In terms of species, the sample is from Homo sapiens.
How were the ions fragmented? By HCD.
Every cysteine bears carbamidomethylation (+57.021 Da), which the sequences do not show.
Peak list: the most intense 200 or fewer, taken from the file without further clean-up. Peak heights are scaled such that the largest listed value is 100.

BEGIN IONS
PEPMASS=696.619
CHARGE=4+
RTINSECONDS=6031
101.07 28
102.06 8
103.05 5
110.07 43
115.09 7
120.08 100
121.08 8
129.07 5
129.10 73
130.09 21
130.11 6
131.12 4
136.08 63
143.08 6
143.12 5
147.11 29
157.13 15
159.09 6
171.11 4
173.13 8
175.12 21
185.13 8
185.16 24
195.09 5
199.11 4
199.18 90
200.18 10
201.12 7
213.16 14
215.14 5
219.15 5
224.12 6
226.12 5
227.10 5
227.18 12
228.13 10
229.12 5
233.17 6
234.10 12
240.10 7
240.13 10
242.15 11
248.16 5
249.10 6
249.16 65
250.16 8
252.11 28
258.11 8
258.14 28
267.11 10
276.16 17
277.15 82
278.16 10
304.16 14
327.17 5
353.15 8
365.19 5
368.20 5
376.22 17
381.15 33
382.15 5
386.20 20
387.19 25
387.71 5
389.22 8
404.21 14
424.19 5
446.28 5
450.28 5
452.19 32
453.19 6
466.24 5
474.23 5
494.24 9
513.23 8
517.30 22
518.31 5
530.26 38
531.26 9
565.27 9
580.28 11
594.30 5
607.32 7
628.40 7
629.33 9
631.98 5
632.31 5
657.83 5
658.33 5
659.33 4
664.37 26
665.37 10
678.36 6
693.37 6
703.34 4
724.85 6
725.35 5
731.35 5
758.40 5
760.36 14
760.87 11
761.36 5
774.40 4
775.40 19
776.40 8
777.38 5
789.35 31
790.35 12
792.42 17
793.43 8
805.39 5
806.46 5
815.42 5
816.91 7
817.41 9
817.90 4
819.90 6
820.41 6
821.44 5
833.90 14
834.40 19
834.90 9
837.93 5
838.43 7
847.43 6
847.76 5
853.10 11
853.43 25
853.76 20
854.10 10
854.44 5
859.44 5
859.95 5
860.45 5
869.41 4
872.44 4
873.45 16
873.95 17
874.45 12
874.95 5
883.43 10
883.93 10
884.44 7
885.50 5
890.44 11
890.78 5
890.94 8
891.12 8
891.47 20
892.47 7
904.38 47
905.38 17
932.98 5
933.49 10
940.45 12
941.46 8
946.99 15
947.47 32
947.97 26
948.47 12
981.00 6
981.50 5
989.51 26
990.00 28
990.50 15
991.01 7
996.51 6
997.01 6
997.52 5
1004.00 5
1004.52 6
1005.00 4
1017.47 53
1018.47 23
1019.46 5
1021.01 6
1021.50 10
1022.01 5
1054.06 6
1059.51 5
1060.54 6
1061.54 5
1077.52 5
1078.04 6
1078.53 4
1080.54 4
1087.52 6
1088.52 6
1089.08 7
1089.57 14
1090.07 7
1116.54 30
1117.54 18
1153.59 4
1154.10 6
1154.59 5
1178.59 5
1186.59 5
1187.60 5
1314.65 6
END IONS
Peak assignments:
101.07 → imm(Q)
102.06 → imm(E)
110.07 → imm(H)
120.08 → imm(F)
121.08 → imm(F) M+1
129.10 → y1-H2O
130.09 → y1-NH3
130.11 → y1-H2O M+1
136.08 → imm(Y)
147.11 → y1
199.18 → a2
200.18 → a2 M+1
227.18 → b2
228.13 → IGG internal
252.11 → GGH internal
258.14 → y2-H2O
276.16 → y2
304.16 → b6²⁺
365.19 → IGGH internal
381.15 → GGHE internal
382.15 → GGHE internal M+1
386.20 → y3-H2O
387.19 → y3-NH3
387.71 → y6-H2O²⁺
389.22 → QFL internal
404.21 → y3
466.24 → HEAK internal
517.30 → y4
607.32 → b6
664.37 → y5
665.37 → y5 M+1
678.36 → b7
774.40 → y6-H2O
775.40 → y6-NH3
776.40 → y6-NH3 M+1
792.42 → y6
793.43 → y6 M+1
806.46 → b8
820.41 → y13-NH3²⁺
837.93 → b15²⁺
853.10 → y22³⁺
853.43 → y22³⁺ M+1
853.76 → y22³⁺ M+2
854.10 → y22³⁺ M+3
872.44 → y14²⁺
873.45 → b16²⁺
873.95 → b16²⁺ M+1
874.45 → b16²⁺ M+2
874.95 → b16²⁺ M+3
885.50 → b9-H2O
946.99 → b17²⁺
981.00 → y16-NH3²⁺
981.50 → y16-NH3²⁺ M+1
989.51 → y16²⁺
990.00 → y16²⁺ M+1
990.50 → y16²⁺ M+2
991.01 → y16²⁺ M+3
996.51 → b18²⁺
997.01 → b18²⁺ M+1
997.52 → b18²⁺ M+2
1060.54 → b19²⁺
1089.08 → y18²⁺
1153.59 → y19²⁺
1154.10 → y19²⁺ M+1
1154.59 → y19²⁺ M+2
Leading candidate: IIGGHEAKPHSRPYMAFVQFLQEK, secure, 99%
Theoretical neutral mass: 2782.4377 Da
Share of listed intensity explained: 45%
Bonds covered: 15 of 23
Source protein: Granzyme H (GZMH, P20718)
Observed mass: 2782.447 Da
Order not fixed by the main ion series: G3-H5, P9-H10, S11-M15